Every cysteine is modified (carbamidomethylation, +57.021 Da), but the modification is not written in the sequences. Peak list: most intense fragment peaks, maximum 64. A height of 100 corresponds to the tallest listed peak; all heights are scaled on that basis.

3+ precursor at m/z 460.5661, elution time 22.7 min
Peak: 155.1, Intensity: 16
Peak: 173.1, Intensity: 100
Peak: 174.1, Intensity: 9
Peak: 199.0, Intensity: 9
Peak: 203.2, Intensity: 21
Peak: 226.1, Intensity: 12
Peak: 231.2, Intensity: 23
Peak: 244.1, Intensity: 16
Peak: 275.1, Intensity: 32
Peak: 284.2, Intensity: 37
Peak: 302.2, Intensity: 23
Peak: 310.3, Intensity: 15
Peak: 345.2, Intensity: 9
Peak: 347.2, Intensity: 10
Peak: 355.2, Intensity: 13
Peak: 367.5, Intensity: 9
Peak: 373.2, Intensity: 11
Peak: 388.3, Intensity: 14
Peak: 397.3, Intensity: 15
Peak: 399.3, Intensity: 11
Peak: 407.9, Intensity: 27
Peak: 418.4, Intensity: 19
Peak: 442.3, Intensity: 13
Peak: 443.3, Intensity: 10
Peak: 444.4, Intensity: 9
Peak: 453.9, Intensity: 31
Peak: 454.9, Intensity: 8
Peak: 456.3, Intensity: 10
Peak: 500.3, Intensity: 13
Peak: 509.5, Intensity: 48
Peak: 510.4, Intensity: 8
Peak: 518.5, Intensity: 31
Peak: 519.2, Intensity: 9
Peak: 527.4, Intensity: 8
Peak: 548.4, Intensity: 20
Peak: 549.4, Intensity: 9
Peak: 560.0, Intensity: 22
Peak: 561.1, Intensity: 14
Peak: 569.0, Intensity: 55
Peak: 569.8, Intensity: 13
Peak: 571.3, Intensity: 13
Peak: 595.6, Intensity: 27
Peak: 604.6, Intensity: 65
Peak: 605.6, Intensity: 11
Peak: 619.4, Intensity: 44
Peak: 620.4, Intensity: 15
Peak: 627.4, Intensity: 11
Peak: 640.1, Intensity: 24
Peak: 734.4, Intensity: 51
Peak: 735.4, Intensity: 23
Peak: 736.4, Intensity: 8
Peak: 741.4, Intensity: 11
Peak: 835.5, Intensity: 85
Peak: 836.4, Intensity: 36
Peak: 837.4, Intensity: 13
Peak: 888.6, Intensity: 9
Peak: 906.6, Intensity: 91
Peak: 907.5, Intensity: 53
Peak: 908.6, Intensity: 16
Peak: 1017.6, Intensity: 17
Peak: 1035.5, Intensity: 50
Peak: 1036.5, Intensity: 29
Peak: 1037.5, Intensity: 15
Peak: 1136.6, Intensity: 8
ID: TAATEATDACIKK (firm)
Molecular formula: C56H98N16O22S; Calculated mass: 1378.6762 Da; Mass error: +0.2 ppm; Explained intensity: 69%; Cleavages seen: 11 of 12; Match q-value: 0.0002; Measured neutral mass: 1378.676 Da; Stretches of unproven order: none
Fragment annotation: 155.1 = b2-18; 173.1 = b2; 226.1 = b3-18; 244.1 = b3; 275.1 = y2; 310.3 = y5(2+); 345.2 = b4; 388.3 = y3; 407.9 = b9-18(2+); 418.4 = y7(2+); 453.9 = y8(2+); 456.3 = b5-18; 509.5 = y9-18(2+); 518.5 = y9(2+); 548.4 = y4; 549.4 = y4 13C; 569.0 = y10(2+); 604.6 = y11(2+); 619.4 = y5; 620.4 = y5 13C; 640.1 = y12(2+); 734.4 = y6; 735.4 = y6 13C; 835.5 = y7; 836.4 = y7 13C; 906.6 = y8; 907.5 = y8 13C; 1035.5 = y9; 1036.5 = y9 13C; 1136.6 = y10

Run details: Conditions of this sample: organism: enrichment culture (Acetobacterium wieringae and Comamonas sp.); material: cells; medium: H2/bicarbonate minimal medium; treatment: isoprene; time: 10 days. The proteins were cleaved with trypsin. Acquisition details: instrument Orbitrap Fusion Lumos, fragmentation HCD. Fragment m/z values are accurate only to about 0.5.